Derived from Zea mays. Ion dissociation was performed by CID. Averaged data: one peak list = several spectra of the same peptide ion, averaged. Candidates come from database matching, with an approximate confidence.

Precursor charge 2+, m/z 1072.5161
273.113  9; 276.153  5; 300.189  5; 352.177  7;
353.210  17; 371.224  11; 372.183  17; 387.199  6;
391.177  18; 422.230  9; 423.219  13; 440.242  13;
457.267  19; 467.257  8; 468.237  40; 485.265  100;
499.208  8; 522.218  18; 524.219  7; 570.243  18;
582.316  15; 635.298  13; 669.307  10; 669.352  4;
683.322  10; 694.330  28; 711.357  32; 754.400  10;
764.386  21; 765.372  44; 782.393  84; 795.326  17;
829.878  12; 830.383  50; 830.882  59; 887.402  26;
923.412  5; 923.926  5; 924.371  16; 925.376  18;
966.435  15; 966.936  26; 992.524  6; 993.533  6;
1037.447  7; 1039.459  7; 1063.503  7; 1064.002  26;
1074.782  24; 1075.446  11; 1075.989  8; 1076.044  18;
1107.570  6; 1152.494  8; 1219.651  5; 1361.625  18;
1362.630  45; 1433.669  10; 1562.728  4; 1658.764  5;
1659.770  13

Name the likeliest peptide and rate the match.
VLSANPEAPLN(deam)IEC(cam)LMDEK, almost certain

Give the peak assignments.
- y2, 276.153
- y3, 391.177
- y4, 522.218
- y5, 635.298
- y6, 795.326
- y7, 924.371
- y8, 1037.447
- y9, 1152.494
- y11, 1362.630
- y12, 1433.669
- y13, 1562.728
- y14, 1659.770
- y14^2, 830.383
- y15^2, 887.402
- y17^2, 966.435
- b3, 300.189
- b4, 371.224
- b5, 485.265
- b6, 582.316
- b7, 711.357
- b8, 782.393
- b10, 992.524
- b11, 1107.570
- b4-H2O, 353.210
- b5-H2O, 467.257
- b5-NH3, 468.237
- b7-NH3, 694.330
- b8-H2O, 764.386
- b8-NH3, 765.372
- a5, 457.267
- a8, 754.400
- p-H2O^2, 1063.503
- p-NH3^2, 1064.002
- internal-SAN, 273.113
- y14^2+i, 830.882
- y7+i, 925.376
- y17^2+i, 966.936
- b10+i, 993.533

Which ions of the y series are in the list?
y2, y3, y4, y5, y6, y7, y8, y9, y11, y12, y13, y14, y15 and y17.

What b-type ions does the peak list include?
b3, b4, b5, b6, b7, b8, b10 and b11.